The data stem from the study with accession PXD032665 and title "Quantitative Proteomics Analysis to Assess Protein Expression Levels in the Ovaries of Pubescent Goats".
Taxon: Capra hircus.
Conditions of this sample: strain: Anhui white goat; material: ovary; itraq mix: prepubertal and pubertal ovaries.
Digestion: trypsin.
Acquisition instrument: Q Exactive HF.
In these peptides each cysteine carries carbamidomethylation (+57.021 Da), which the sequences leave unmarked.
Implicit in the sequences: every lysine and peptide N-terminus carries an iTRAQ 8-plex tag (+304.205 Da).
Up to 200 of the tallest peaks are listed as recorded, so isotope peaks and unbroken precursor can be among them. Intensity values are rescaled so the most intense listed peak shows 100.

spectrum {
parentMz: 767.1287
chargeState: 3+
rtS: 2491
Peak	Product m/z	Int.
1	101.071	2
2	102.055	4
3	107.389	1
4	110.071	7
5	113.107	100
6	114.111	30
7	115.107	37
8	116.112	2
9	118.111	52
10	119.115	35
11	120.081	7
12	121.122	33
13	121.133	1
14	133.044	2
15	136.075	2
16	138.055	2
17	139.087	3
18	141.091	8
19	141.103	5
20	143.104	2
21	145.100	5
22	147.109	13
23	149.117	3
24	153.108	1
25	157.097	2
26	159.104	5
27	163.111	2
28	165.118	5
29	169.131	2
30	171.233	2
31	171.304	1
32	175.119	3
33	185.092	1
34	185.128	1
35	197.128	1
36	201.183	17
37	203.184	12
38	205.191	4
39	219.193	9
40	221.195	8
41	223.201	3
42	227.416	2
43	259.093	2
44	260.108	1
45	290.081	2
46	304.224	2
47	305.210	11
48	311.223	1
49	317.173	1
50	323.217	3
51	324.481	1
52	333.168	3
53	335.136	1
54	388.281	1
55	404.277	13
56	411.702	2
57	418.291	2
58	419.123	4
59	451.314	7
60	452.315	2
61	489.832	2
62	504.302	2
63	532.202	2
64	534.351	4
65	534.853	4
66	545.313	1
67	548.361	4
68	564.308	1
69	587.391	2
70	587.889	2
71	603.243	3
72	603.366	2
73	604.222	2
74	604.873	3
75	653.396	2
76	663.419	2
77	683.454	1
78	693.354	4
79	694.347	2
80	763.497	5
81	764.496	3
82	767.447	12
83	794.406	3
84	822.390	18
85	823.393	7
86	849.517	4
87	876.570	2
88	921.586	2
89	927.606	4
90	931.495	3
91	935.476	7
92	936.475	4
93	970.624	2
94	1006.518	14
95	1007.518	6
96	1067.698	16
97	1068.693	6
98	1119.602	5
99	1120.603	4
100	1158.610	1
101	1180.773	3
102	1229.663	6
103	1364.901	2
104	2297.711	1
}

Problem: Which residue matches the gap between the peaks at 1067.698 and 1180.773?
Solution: Gap of 113.075 observed, consistent with residue mass 113.084 for leucine or isoleucine (L/I).

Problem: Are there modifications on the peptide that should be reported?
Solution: No, none to report.

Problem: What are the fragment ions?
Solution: E immonium (102.055), reporter ion (113.107), reporter ion (114.111), reporter ion (115.107), reporter ion (116.112), reporter ion (118.111), reporter ion (119.115), reporter ion (121.122), C(cam) immonium (133.044), intact tag (305.210), b1 (404.277), int(CEE) (419.123), y1 (451.314), y1 iso1 (452.315), int(CEEI) (532.202), y4(2+) (534.351), y4(2+) iso1 (534.853), b2 (564.308), b3 (693.354), b4 (822.390), b4 iso1 (823.393), b5 (935.476), b5 iso1 (936.475), b6 (1006.518), b6 iso1 (1007.518), y4 (1067.698), y4 iso1 (1068.693), b7 (1119.602), b7 iso1 (1120.603), y5 (1180.773), y7 (1364.901)

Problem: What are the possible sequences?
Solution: VCEEIAIIPSKK
Assignment confidence: 99%

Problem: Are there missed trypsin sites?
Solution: Missed sites: 1, after K11.

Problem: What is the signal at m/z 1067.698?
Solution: m/z 1067.698 = y4; the last 4 residues (PSKK), charge 1+.

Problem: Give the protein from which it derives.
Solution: Small ribosomal subunit protein eS17 (A0A8C2SI23), residues 69 to 80 (shared; other genes: 1).

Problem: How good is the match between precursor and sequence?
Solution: Expected m/z 767.1322; deviation -4.6 ppm.